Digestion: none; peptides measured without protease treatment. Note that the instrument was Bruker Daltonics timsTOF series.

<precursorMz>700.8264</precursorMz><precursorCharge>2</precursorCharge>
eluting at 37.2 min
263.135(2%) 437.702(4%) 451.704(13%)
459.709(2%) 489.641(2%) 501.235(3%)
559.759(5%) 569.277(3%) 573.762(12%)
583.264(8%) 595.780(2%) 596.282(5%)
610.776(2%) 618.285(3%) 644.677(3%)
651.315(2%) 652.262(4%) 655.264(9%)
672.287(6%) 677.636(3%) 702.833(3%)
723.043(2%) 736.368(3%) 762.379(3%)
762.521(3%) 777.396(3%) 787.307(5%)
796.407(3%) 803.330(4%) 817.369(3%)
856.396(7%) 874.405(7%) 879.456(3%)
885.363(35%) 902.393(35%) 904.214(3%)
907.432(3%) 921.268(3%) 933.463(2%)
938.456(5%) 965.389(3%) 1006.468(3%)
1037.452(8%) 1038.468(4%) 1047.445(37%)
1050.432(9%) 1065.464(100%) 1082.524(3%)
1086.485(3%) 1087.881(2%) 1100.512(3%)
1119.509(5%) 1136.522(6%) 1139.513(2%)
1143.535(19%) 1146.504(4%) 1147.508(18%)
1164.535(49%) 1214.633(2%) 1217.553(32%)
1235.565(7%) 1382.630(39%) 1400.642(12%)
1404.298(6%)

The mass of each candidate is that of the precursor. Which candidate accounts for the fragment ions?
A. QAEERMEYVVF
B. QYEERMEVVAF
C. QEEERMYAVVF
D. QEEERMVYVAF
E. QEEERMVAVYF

The answer is D. Matched b and y ions stand at 6 for A, 4 for B, 7 for C, 9 for D and 7 for E.

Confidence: almost certain, 99%
Peak labels: int. VY (263.135) | b7^2+ (451.704) | b9-18^2+ (573.762) | b10^2+ (618.285) | b5-17 (655.264) | b5 (672.287) | b6 (803.330) | a7 (874.405) | b7-17 (885.363) | b7 (902.393) | a8 (1037.452) | a8 isotope (1038.468) | b8-18 (1047.445) | b8 (1065.464) | a9 (1136.522) | y9 (1143.535) | b9-18 (1146.504) | b9-17 (1147.508) | b9 (1164.535) | b10-18 (1217.553) | b10 (1235.565) | prec (1400.642)